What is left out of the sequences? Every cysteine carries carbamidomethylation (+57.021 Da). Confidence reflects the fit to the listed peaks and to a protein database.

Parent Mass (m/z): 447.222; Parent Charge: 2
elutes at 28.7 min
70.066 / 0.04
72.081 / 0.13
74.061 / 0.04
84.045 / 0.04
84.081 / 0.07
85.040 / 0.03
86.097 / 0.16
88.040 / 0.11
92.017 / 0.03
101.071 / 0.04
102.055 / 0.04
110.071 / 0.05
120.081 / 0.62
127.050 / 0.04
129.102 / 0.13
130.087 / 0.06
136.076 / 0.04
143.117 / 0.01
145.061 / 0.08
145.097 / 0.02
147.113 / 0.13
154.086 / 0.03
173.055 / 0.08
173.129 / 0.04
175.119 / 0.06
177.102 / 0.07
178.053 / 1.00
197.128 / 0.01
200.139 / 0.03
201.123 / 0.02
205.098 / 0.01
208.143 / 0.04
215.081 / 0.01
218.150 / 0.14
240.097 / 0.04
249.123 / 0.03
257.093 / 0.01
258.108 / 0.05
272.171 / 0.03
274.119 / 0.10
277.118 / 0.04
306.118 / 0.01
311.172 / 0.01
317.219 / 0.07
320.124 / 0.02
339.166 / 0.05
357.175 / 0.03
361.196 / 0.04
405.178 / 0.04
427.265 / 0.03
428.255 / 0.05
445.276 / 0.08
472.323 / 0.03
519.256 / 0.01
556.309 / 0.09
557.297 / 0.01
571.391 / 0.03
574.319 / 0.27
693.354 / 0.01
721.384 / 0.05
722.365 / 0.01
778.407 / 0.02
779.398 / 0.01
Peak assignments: 147.11 [y1], 218.15 [y2], 317.22 [y3], 445.28 [y4], 574.32 [y5], 721.38 [y6], 361.20 [y6²⁺], 778.41 [y7], 173.06 [b2], 320.12 [b3], 129.10 [y1-H2O], 130.09 [y1-NH3], 200.14 [y2-H2O], 201.12 [y2-NH3], 427.27 [y4-H2O], 556.31 [y5-H2O], 557.30 [y5-NH3], 88.04 [a1], 145.06 [a2], 177.10 [int. GF-CO], 205.10 [int. GF], 240.10 [int. EQ-H2O], 249.12 [int. FE-CO], 258.11 [int. EQ], 277.12 [int. FE], 339.17 [int. EQV-H2O], 357.18 [int. EQV], 405.18 [int. FEQ], 72.08 [Imm-V], 84.05 [Imm-E-H2O], 84.08 [Imm-K-NH3], 101.07 [Imm-Q], 102.06 [Imm-E], 120.08 [Imm-F]
Likeliest peptide: DGFEQVAK
How sure: very strong
Molecular formula: C39H60N10O14; Calculated monoisotopic mass: 892.4290 Da; Bonds covered: 7 of 7; Protein: Glycosyl transferase (RAM_01175, A0A9R0U5N7); Taxon: Amycolatopsis mediterranei; Observed mass: 892.429 Da; Order not shown by the fragments: none

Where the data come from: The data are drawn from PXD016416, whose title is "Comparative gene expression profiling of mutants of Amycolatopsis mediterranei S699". The analysed material came from Amycolatopsis mediterranei S699. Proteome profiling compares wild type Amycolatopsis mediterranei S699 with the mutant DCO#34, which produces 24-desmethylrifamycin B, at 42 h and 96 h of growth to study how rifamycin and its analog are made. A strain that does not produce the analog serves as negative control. Sample conditions: material: cells. Cleaved with trypsin. Mass spectrometer: Q Exactive.